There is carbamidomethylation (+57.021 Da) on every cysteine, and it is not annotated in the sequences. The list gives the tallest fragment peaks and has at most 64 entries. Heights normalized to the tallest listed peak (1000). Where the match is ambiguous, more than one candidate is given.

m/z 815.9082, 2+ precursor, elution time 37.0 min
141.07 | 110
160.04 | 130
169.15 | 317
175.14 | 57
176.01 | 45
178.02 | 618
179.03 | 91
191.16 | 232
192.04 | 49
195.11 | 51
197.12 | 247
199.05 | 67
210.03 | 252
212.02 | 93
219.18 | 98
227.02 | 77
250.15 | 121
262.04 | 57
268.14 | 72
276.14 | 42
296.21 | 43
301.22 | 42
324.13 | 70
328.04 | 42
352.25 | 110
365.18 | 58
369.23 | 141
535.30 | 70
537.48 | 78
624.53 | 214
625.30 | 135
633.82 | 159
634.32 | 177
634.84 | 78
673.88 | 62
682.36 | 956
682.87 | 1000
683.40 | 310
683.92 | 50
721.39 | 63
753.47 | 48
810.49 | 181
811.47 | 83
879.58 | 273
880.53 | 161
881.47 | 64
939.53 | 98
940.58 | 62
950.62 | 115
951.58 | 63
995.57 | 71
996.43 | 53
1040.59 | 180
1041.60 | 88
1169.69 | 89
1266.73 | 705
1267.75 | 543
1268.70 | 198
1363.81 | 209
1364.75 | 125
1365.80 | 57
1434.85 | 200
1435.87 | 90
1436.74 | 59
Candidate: VPAPPETEGESPAPPR
Assignment confidence: 0.99
Other contenders: none
Mods: none; Formula: C71H111N19O25; Error: +1.2 ppm; Share of listed intensity explained: 50%; Bonds covered: 12 of 15; Observed mass: 1629.802 Da; Order taken from the database: V1-P2, P12-A13
Ion assignments:
175.14 y1
369.23 y3
537.48 y5
624.53 y6
753.47 y7
810.49 y8
939.53 y9
1040.59 y10
1169.69 y11
1266.73 y12
633.82 y12++
1363.81 y13
682.36 y13++
1434.85 y14
197.12 b2
268.14 b3
365.18 b4
352.25 y3-NH3
250.15 b3-H2O
169.15 a2
811.47 y8 iso1
940.58 y9 iso1
1041.60 y10 iso1
1267.75 y12 iso1
1364.75 y13 iso1
1435.87 y14 iso1

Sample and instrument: Enzyme: trypsin. Fragmentation technique: HCD. The fragment scans are low resolution (about ±0.5 m/z).